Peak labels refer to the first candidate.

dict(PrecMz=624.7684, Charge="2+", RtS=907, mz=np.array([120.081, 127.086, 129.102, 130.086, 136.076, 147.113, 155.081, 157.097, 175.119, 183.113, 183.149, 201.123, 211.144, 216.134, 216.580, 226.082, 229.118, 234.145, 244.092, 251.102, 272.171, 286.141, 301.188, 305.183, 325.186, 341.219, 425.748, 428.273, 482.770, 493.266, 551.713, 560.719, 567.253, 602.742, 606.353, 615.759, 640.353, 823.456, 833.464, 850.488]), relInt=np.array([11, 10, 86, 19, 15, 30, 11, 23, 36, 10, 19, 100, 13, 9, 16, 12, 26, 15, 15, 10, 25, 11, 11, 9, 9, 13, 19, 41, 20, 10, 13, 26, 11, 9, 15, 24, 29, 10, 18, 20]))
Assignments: a_2 (201.123), y_1-H2O (129.102), y_1 (147.113), b_2 (229.118), precursor-H2O 2+ (615.759), y_1-NH3 (130.086), y_2 (234.145), y_6 (606.353), y_11 2+ (567.253), y_5 (493.266), y_2-H2O (216.134), y_3 (305.183)
Top hit: DLSSSDLSTASK with a calcium ion in place of two protons (+37.947 Da); the site is not settled (fairly confident)
Protein's organism: Mus musculus
Neutral mass: 1247.522 Da

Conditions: The sample was obtained from Mus musculus. The study asks how the histone H2A/H2B chaperone FACT silences endogenous retroviruses in mouse embryonic stem cells. To find Ssrp1 interaction partners, HA-tagged Ssrp1 was immunoprecipitated from mouse embryonic stem cells and compared with cells expressing the HA tag alone. Sample conditions: strain: E14 embryonic stem cells; material: cells; treatment: control: 3HA tag only (empty pCAG-3HA); extract: anti-HA immunoprecipitation. Protease used: trypsin. Fragmentation: HCD; instrument: Q Exactive.